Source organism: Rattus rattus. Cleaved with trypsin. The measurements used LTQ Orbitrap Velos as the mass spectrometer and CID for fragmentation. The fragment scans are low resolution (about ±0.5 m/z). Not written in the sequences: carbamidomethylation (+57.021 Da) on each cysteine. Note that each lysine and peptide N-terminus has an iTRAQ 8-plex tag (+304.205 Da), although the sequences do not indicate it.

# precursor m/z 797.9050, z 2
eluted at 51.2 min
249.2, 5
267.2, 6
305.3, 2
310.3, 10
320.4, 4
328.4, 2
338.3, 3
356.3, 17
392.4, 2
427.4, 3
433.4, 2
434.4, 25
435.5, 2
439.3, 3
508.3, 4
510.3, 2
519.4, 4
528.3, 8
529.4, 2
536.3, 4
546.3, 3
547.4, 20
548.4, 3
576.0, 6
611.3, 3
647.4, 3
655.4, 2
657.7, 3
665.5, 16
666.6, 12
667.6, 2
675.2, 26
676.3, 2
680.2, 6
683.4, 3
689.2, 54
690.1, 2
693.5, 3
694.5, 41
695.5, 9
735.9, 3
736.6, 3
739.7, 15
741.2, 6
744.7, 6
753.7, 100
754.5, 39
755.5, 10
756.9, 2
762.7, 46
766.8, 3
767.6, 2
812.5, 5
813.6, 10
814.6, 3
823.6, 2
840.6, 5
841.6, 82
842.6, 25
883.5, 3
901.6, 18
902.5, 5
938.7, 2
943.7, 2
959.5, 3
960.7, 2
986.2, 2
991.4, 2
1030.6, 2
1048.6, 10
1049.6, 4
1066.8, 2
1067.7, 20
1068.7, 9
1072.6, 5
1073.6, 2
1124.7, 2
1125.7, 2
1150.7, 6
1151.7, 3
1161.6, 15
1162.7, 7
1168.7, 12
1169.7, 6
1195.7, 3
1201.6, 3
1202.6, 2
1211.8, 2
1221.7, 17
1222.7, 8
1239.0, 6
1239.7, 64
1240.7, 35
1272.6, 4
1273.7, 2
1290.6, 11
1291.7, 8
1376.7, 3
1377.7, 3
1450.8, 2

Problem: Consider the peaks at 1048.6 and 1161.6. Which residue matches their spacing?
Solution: Gap of 113.0 observed, consistent with residue mass 113.1 for leucine or isoleucine (L/I).

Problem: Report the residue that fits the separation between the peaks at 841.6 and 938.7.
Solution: A gap of 97.1 fits proline (P), residue mass 97.1.

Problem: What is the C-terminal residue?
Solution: Alanine [A].

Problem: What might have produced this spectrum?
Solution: ELFFPETAHEA, 99%

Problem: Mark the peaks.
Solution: 338.3 [y3-H2O], 356.3 [y3], 427.4 [y4], 434.4 [b1], 435.5 [b1 isotope], 510.3 [y5-H2O], 519.4 [a2], 528.3 [y5], 547.4 [b2], 548.4 [b2 isotope], 689.2 [b9 2+], 694.5 [b3], 695.5 [b3 isotope], 753.7 [b10 2+], 813.6 [a4], 823.6 [b4-H2O], 841.6 [b4], 842.6 [b4 isotope], 883.5 [y8-H2O], 901.6 [y8], 902.5 [y8 isotope], 938.7 [b5], 1030.6 [y9-H2O], 1048.6 [y9], 1067.7 [b6], 1068.7 [b6 isotope], 1150.7 [b7-H2O], 1151.7 [b7-H2O isotope], 1161.6 [y10], 1162.7 [y10 isotope], 1168.7 [b7], 1169.7 [b7 isotope], 1211.8 [a8], 1221.7 [b8-H2O], 1222.7 [b8-H2O isotope], 1239.7 [b8], 1240.7 [b8 isotope], 1376.7 [b9], 1377.7 [b9 isotope]

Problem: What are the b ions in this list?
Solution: b1, b2, b3, b4, b5, b6, b7, b8, b9 and b10.

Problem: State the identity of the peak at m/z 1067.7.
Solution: The peak at m/z 1067.7 comes from b6, that is, the first 6 residues (ELFFPE), charge 1+.

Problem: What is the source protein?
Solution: Phosphomannomutase (Pmm1, A6HT35, Rattus norvegicus), residues 252 to 262.